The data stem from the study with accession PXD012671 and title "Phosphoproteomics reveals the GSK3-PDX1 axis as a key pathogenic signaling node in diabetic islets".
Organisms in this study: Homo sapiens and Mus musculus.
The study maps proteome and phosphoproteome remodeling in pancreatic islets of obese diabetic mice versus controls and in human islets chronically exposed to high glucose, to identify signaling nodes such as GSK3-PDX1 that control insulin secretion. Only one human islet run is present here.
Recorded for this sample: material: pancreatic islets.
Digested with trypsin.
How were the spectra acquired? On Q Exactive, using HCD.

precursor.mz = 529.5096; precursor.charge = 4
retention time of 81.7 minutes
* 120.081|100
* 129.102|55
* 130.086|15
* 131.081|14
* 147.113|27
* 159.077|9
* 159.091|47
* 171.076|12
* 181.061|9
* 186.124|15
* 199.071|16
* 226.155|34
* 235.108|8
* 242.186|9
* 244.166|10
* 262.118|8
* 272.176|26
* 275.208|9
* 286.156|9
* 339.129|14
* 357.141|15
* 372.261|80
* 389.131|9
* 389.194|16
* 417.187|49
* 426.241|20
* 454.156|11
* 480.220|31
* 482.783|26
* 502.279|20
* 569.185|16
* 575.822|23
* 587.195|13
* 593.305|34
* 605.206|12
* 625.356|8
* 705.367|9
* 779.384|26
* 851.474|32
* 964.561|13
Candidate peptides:
1. ESGTDDFNVWIGLH(+57.02)DPKK | unlikely
Assigned peaks: 120.081 = imm F, 372.261 = y3, 129.102 = y1-H2O, 159.091 = imm W, 226.155 = int. PK, 851.474 = y7, 480.220 = int. GLH(+57.02)D, 147.113 = y1, 482.783 = y8(2+), 575.822 = y9(2+), 426.241 = y7(2+), 199.071 = b2-H2O, 357.141 = b4-H2O, 130.086 = y1-NH3, 131.081 = int. GT-CO, 964.561 = y8, 587.195 = b6-H2O, 605.206 = b6, 275.208 = y2, 389.131 = int. GTDD, 286.156 = int. VW, 159.077 = int. GT, 262.118 = int. FN, 625.356 = y10(2+)